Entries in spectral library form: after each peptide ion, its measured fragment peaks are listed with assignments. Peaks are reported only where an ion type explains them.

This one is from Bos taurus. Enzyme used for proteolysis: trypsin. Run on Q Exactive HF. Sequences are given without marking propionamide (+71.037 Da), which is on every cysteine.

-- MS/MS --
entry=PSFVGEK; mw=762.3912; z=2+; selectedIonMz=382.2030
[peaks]
70.066: 1.000 = imm. P; 666.344: 0.243 = y6+; 157.097: 0.157 = a2+; 333.177: 0.128 = y3+; 579.313: 0.119 = y5+; 185.092: 0.117 = b2+; 147.113: 0.108 = y1+; 129.102: 0.096 = y1-H2O+;
84.081: 0.075 = imm. K-NH3; 432.246: 0.065 = y4+; 130.086: 0.061 = y1-NH3+; 332.160: 0.043 = b3+; 314.150: 0.041 = b3-H2O+; 120.081: 0.038 = imm. F; 235.107: 0.037 = int. SF; 167.082: 0.028 = b2-H2O+;
258.143: 0.028 = y2-H2O+; 334.175: 0.024 = int. SFV; 276.156: 0.023 = y2+; 72.081: 0.021 = imm. V; 219.149: 0.017 = int. FV-CO; 247.144: 0.017 = int. FV; 102.055: 0.017 = imm. E; 403.234: 0.016 = a4+;
648.335: 0.014 = y6-H2O+; 431.229: 0.012 = b4+; 207.113: 0.011 = int. SF-CO
Probability correct: 0.99